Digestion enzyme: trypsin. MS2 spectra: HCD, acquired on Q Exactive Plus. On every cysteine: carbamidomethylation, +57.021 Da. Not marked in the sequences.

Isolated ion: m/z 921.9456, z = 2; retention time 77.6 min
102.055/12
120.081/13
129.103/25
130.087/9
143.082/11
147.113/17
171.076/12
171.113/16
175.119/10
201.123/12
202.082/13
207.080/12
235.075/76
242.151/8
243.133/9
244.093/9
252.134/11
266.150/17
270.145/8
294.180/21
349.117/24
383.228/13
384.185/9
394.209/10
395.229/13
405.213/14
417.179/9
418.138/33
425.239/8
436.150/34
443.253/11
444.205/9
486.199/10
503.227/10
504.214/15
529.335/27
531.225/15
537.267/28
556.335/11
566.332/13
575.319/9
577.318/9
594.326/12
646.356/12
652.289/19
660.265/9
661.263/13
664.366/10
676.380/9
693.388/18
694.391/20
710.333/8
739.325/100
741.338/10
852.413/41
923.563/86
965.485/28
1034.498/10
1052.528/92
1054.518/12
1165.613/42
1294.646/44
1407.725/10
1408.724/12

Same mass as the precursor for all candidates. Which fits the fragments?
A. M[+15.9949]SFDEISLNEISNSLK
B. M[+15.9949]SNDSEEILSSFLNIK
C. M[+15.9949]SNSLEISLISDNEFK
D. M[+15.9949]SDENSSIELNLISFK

Choose C, M[+15.9949]SNSLEISLISDNEFK.

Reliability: almost certain, 99%
Labelled peaks:
m/z 102.055: Imm-E
m/z 120.081: Imm-F
m/z 129.103: y1-H2O
m/z 130.087: y1-NH3
m/z 147.113: y1
m/z 171.076: b2-CH4SO
m/z 201.123: int SL
m/z 202.082: int SN
m/z 207.080: a2
m/z 235.075: b2
m/z 243.133: int LE
m/z 244.093: int NE
m/z 294.180: y2
m/z 349.117: b3
m/z 405.213: y3-H2O
m/z 418.138: b4-H2O
m/z 436.150: b4
m/z 443.253: int SLEI
m/z 444.205: int NSLE
m/z 531.225: b5-H2O
m/z 537.267: y4
m/z 652.289: y5
m/z 660.265: b6-H2O
m/z 739.325: y6
m/z 852.413: y7
m/z 965.485: y8
m/z 1034.498: y9-H2O
m/z 1052.528: y9
m/z 1165.613: y10
m/z 1294.646: y11
m/z 1407.725: y12
m/z 1408.724: y12 iso1